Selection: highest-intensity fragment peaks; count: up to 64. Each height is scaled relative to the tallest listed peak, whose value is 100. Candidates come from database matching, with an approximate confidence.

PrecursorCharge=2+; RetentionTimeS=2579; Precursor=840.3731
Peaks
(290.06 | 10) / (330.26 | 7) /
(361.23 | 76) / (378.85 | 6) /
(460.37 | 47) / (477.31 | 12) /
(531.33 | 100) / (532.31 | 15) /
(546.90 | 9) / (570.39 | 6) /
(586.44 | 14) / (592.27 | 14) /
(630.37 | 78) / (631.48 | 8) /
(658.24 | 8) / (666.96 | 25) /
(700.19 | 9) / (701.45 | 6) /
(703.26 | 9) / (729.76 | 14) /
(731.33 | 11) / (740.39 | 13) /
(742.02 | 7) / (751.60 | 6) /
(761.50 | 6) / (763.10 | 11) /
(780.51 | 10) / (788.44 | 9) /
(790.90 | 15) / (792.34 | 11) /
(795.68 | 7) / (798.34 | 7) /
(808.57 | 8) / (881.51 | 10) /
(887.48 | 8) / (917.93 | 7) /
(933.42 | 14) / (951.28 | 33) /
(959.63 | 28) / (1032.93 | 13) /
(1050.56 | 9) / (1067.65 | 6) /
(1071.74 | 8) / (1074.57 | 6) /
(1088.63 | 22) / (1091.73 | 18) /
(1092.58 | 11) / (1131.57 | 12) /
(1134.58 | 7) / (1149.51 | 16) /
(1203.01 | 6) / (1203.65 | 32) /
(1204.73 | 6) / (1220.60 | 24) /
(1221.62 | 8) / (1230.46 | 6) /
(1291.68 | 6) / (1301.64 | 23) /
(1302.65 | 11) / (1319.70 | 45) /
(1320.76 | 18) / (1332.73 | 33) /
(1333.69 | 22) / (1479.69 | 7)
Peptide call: VTM(+15.99)EDEDDVVAVADR
Confidence: 99%
PTMs: oxidation on M3
Chemical formula: C67H110N18O30S
Calculated mass: 1678.7356 Da
Explained intensity: 74%
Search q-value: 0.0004
Neutral mass: 1678.732 Da
Order not fixed by the main ion series: A13-R15
Fragment matches: 531.33 (y5), 630.37 (y6), 361.23 (y3), 460.37 (y4), 1319.70 (b12), 1332.73 (y12), 951.28 (b8), 1203.65 (y11), 959.63 (y9), 666.96 (y12 2+), 1220.60 (b11), 1301.64 (b12-H2O), 1333.69 (y12 isotope), 1088.63 (y10), 1320.76 (b12 isotope), 1149.51 (b10), 532.31 (y5 isotope), 790.90 (y14 2+), 933.42 (b8-H2O), 592.27 (b5), 740.39 (y13 2+), 1131.57 (b10-H2O), 477.31 (b4), 1302.65 (b12-H2O isotope), 1050.56 (b9), 703.26 (b6-H2O), 631.48 (y6 isotope), 1221.62 (b11 isotope), 1479.69 (y13), 330.26 (b3-H2O), 1291.68 (a12), 1204.73 (y11 isotope)

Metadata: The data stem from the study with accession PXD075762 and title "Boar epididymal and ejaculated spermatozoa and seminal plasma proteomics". Sample species: Sus scrofa domesticus. Experimental condition: strain: Pietrain; material: epididymal spermatozoa; health: mature fertile; fraction: gel band 19; extract: SDS extraction, SDS-PAGE in-gel tryptic digest. The proteins had been digested by trypsin. Acquired on LTQ Orbitrap Velos with CID. The fragment scans are low resolution (about ±0.5 m/z).